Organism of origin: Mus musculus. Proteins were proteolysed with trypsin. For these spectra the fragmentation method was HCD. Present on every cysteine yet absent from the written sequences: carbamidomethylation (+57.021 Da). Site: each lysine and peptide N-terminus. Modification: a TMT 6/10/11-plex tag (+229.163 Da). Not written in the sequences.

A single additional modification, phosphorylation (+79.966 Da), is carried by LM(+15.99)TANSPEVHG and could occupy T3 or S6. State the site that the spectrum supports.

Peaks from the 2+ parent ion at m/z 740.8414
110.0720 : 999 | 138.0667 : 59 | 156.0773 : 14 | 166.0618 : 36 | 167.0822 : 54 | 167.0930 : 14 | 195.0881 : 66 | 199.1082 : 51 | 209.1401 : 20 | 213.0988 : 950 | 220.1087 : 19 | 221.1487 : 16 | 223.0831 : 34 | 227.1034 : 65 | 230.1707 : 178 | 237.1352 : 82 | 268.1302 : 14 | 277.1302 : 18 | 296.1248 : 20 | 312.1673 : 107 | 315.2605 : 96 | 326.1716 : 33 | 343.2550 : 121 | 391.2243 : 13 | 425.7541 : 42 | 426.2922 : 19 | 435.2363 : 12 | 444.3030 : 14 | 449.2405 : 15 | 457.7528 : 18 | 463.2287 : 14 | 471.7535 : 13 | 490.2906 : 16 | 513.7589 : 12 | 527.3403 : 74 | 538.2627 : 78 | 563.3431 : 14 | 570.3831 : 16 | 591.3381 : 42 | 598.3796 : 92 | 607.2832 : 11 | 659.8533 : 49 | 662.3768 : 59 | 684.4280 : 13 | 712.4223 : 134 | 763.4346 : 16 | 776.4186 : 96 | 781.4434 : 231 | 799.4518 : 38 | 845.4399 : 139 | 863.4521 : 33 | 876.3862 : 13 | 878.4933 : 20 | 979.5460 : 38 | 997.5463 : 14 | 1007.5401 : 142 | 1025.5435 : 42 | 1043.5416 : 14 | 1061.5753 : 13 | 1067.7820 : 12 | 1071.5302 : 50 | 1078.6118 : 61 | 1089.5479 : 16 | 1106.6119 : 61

b3 at 591.3381, b4 at 662.3768 and b5 at 776.4186 can be explained by S6 but not by T3. The residue carrying it is S6: LM(+15.99)TANS(+79.97)PEVHG.

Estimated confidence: 99%
Assigned peaks: 213.0988 y2 | 312.1673 y3 | 538.2627 y5 | 343.2550 b1 | 490.2906 b2 | 591.3381 b3 | 662.3768 b4 | 776.4186 b5 | 195.0881 y2-H2O | 607.2832 y6-H3PO4 | 426.2922 b2-CH4SO | 527.3403 b3-CH4SO | 598.3796 b4-CH4SO | 712.4223 b5-CH4SO | 845.4399 b6-H3PO4 | 1071.5302 b8-H3PO4 | 315.2605 a1 | 563.3431 a3 | 199.1082 int. PE-CO | 209.1401 int. VH-CO | 227.1034 int. PE | 237.1352 int. VH | 326.1716 int. PEV | 463.2287 int. PEVH | 110.0720 imm(H) | 230.1707 intact tag